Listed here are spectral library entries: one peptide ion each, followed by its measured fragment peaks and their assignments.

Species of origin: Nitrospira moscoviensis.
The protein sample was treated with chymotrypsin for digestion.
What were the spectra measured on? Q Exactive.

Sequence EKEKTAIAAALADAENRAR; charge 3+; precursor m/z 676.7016
- 155.082  10
- 175.120  11 <y1>
- 182.081  16
- 183.149  32
- 187.145  9
- 188.071  9
- 191.103  9
- 195.114  9
- 199.108  12
- 200.140  12
- 211.144  25
- 214.119  10 <AAA internal>
- 215.139  10
- 222.124  22
- 226.119  14
- 227.103  13
- 240.135  100 <b2-H2O>
- 258.145  22 <b2>
- 279.135  13
- 351.170  13
- 358.694  28 <y6++>
- 369.177  21 <b3-H2O>
- 382.210  13
- 387.187  25 <b3>
- 401.238  21
- 579.307  13 <y11++>
- 606.849  13
- 614.826  20 <y12++>
- 615.331  24 <y12++ isotope>
- 670.697  13 <precursor-H2O+++>
- 671.368  19 <y13++>
- 699.359  10 <y6-NH3>
- 706.884  37 <y14++>
- 716.388  24 <y6>
- 757.408  59 <y15++>
- 776.425  12
- 821.454  31 <y16++>
- 877.967  8
- 885.430  11 <y8-NH3>
- 885.978  28 <y17++>
Probability: 99%